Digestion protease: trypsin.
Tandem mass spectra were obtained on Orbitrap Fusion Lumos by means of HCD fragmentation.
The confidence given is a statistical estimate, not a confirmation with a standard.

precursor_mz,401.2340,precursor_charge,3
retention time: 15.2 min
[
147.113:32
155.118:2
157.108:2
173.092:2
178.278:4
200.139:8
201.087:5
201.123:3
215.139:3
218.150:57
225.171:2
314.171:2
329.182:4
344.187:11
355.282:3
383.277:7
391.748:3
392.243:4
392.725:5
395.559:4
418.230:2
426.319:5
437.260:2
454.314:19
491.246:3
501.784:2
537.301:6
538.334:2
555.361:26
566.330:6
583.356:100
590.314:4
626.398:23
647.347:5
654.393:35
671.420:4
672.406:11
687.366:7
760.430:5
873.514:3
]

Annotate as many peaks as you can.
147.11  y1
647.35  y5
760.43  y6
873.51  y7
437.26  y7++
501.78  y8++
537.30  y9++
200.14  b2
329.18  b3
395.56  precursor-NH3+++
314.17  AEL internal

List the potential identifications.
KAELLSREQK 99%
Another precursor seems to contribute: RLIAEAK, charge 2, m/z 400.75; its peaks: y2 218.15, b3 383.28, y4 418.23, b4 454.31, b5 583.36, b6 654.39